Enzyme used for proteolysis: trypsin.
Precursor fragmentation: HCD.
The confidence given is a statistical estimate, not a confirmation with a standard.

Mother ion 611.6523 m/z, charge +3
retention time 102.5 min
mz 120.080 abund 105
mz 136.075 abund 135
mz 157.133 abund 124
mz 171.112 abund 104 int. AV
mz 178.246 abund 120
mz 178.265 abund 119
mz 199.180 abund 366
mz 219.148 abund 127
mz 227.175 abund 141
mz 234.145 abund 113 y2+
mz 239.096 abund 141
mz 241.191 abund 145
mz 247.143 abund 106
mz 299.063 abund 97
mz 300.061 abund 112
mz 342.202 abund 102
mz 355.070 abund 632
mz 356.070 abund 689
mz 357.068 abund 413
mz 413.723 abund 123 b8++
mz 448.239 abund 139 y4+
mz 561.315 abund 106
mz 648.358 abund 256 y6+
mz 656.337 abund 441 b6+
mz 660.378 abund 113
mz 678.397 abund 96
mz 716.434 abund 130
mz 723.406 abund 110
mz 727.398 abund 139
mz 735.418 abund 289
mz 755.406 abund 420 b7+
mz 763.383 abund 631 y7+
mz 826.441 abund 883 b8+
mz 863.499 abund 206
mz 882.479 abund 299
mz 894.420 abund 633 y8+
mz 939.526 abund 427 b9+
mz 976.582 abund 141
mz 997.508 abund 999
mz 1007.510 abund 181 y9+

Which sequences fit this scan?
GRLEEAVALMDSIDVSK (0.99)
Likely co-fragmented peptide: LIDFGSAVVFR (2+, m/z 612.34): b2+ 227.175, b3+ 342.202, y6+ 678.397, y7+ 735.418, y8+ 882.479, y9+ 997.508